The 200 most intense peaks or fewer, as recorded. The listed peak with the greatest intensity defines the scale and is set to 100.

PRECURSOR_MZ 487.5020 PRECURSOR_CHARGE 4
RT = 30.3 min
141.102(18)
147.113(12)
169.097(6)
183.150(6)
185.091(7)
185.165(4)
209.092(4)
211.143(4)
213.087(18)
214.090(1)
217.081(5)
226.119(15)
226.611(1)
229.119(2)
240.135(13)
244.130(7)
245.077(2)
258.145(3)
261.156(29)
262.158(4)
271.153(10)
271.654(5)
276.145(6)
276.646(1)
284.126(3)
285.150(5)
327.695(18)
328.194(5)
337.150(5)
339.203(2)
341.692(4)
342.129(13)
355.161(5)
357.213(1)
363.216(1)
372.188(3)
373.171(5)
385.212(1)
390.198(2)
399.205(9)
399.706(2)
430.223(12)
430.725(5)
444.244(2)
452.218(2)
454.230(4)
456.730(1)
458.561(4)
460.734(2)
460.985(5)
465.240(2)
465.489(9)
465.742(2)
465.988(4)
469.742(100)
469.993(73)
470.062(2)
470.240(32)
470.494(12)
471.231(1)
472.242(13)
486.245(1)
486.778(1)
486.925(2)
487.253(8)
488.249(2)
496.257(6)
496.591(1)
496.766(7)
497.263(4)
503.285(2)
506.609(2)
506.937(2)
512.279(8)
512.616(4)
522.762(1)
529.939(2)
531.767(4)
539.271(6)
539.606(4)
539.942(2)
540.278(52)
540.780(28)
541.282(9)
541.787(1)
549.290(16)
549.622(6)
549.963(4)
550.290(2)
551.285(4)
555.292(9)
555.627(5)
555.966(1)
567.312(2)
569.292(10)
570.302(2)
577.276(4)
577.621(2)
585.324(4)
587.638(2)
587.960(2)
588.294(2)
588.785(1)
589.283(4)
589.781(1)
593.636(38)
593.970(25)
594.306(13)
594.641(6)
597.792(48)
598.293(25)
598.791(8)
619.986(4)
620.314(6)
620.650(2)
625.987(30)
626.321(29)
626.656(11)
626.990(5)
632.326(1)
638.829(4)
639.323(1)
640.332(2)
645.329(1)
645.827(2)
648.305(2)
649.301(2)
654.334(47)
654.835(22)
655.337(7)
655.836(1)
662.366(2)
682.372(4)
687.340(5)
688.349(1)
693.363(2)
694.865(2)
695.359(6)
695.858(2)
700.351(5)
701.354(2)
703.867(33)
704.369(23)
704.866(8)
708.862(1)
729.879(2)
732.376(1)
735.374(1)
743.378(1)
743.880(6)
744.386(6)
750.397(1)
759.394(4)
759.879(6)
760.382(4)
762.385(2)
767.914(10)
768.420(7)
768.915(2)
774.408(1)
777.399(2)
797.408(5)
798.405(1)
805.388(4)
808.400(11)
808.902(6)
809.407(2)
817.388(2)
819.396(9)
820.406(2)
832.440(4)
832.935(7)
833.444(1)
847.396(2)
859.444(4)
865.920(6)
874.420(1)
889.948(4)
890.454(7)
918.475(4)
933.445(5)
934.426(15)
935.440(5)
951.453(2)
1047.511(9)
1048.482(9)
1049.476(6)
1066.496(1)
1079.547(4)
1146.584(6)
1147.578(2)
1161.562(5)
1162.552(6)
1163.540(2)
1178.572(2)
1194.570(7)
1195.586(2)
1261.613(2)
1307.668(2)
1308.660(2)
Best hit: APDEKVLDSGFREIENK
ID confidence: high, 99%
Mods: none | Elemental formula: C84H135N23O30 | Precursor error: +2.2 ppm | Share of listed intensity explained: 68% | Bonds covered: 14 of 16 | Protein's organism: Homo sapiens | Neutral mass: 1945.979 Da | Stretches of unproven order: G10-R12
Fragment assignments: 469.74 -> y16(4+) | 469.99 -> y16(4+) 13C | 540.28 -> y9(2+) | 597.79 -> y10(2+) | 654.33 -> y11(2+) | 593.64 -> y15(3+) | 703.87 -> y12(2+) | 470.24 -> y16(4+) 13C2 | 625.99 -> y16(3+) | 626.32 -> y16(3+) 13C | 261.16 -> y2 | 540.78 -> y9(2+) 13C | 593.97 -> y15(3+) 13C | 598.29 -> y10(2+) 13C | 704.37 -> y12(2+) 13C | 654.84 -> y11(2+) 13C | 213.09 -> int(PD) | 141.10 -> a2 | 240.14 -> int(EK-18) | 594.31 -> y15(3+) 13C2 | 472.24 -> int(DEKV) | 342.13 -> int(PDE) | 147.11 -> y1 | 470.49 -> y16(4+) 13C3 | 626.66 -> y16(3+) 13C2 | 767.91 -> y13(2+) | 569.29 -> int(PDEKV) | 555.29 -> y14(3+) | 541.28 -> y9(2+) 13C2 | 512.28 -> y13(3+) | 704.87 -> y12(2+) 13C2 | 598.79 -> y10(2+) 13C2 | 890.45 -> y15(2+) 13C | 185.09 -> int(PD-28) | 655.34 -> y11(2+) 13C2 | 832.94 -> y14(2+) 13C | 1194.57 -> y10 | 244.13 -> y2-17 | 496.77 -> y8(2+) | 768.42 -> y13(2+) 13C | 594.64 -> y15(3+) 13C3 | 169.10 -> b2 | 695.36 -> y12-17(2+) | 373.17 -> y3-17 | 217.08 -> int(DE-28) | 555.63 -> y14(3+) 13C | 626.99 -> y16(3+) 13C3 | 918.48 -> y7-17 | 589.28 -> y10-17(2+) | 497.26 -> y8(2+) 13C | 832.44 -> y14(2+) | 1079.55 -> y9 | 759.39 -> y13-17(2+) | 512.62 -> y13(3+) 13C | 889.95 -> y15(2+) | 531.77 -> y9-17(2+) | 262.16 -> y2 13C | 372.19 -> y3-18 | 258.15 -> int(EK) | 284.13 -> b3 | 1307.67 -> y11 | 695.86 -> y12-17(2+) 13C | 694.87 -> y12-18(2+) | 229.12 -> int(LD) | 390.20 -> y3 | 245.08 -> int(DE) | 768.92 -> y13(2+) 13C2 | 503.29 -> y4 | 640.33 -> b6 | 339.20 -> int(EKV-18) | 357.21 -> int(EKV) | 541.79 -> y9(2+) 13C3 | 833.44 -> y14(2+) 13C2 | 589.78 -> y10-17(2+) 13C | 632.33 -> y5 | 555.97 -> y14(3+) 13C2 | 214.09 -> int(PD) 13C | 645.33 -> y11-18(2+) | 655.84 -> y11(2+) 13C3 | 588.79 -> y10-18(2+)

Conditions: Organism(s): Homo sapiens. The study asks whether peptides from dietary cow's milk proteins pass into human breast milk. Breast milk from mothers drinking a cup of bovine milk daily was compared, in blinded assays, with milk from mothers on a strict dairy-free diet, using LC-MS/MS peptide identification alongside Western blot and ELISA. Conditions of this sample: material: breast milk. The spectra were recorded with HCD fragmentation.